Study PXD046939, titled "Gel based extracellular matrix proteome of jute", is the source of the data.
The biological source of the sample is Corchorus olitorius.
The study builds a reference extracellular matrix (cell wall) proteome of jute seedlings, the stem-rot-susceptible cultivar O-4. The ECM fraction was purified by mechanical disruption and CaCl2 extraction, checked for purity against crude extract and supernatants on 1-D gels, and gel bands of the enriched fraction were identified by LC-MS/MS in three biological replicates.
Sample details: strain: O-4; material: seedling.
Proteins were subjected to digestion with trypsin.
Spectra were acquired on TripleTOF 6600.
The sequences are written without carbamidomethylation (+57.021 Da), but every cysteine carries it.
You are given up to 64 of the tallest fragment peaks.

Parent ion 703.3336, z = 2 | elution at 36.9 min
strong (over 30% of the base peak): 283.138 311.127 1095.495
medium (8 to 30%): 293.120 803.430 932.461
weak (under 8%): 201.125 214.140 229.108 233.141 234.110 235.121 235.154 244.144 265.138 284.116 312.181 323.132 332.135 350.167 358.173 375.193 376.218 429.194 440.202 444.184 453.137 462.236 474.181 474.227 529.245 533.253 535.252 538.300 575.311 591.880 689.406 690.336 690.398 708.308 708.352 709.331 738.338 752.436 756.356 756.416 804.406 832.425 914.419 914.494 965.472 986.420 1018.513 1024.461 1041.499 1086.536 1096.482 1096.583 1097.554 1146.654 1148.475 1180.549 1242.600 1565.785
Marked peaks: 375.19 = y3 +NNK | 462.24 = y4 +S | 575.31 = y5 +L | 690.34 = y6 +D | 803.43 = y7 +I | 932.46 = y8 +E | 1095.50 = y9 +Y | 1242.60 = y10 +F | 311.13 = b2 +YF | 474.18 = b3 +Y | 358.17 = y3-NH3 | 914.42 = y8-H2O | 293.12 = b2-H2O | 283.14 = a2 | 201.13 = internal LS | 1096.48 = y9 iso1
ID: YFYEIDLSNNK
P(correct): 99%
Close rivals: nothing close
Theoretical neutral mass: 1404.6561 Da; Precursor error: -2.5 ppm; Matched intensity: 72%; Bonds covered: 8 of 10; Observed mass: 1404.653 Da